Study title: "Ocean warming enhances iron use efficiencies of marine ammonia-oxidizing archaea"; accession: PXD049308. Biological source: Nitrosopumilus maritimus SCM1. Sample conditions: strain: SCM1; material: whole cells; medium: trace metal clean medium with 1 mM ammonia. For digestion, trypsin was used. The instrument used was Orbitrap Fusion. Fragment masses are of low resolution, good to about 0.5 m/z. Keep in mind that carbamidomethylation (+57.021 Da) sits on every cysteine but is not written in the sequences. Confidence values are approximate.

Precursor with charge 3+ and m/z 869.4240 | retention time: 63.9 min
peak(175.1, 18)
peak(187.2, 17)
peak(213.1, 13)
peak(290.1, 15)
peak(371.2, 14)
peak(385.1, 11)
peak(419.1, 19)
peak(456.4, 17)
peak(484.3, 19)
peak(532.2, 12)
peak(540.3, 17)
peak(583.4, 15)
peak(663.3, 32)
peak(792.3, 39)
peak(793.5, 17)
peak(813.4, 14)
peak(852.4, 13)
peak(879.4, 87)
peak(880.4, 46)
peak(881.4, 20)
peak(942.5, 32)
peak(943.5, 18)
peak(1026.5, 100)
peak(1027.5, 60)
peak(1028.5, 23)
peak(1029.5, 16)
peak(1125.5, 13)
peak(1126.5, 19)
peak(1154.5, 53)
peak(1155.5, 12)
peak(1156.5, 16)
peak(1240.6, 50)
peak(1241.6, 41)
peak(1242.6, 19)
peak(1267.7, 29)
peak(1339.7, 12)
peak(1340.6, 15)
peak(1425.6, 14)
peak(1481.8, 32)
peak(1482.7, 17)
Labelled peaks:
175.1,y(1) +R
290.1,y(2) +D
419.1,y(3) +E
532.2,y(4) +L
663.3,y(5) +M
792.3,y(6) +E
879.4,y(7) +S
1026.5,y(8) +F
1125.5,y(9) +V
1240.6,y(10) +D
1339.7,y(11) +V
484.3,b(5)
583.4,b(6) +V
813.4,b(8) +DD
942.5,b(9) +E
1154.5,b(11) +PD
1267.7,b(12) +I
1481.8,b(14) +VD
187.2,a(2)
456.4,a(5)
793.5,y(6) iso1
880.4,y(7) iso1
943.5,b(9) iso1
1027.5,y(8) iso1
1155.5,b(11) iso1
1241.6,y(10) iso1
1482.7,b(14) iso1
Putative peptide: ITGIVVDDEPDIVDVFSEMLEDR (confidence 99%)
Modified residues: none
Theoretical neutral mass: 2605.2469 Da
Bonds covered: 16 of 22
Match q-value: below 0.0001
Source protein: Response regulator receiver protein (Nmar_0452, A9A5E9)
Residues: 8-30
Organism: Nitrosopumilus maritimus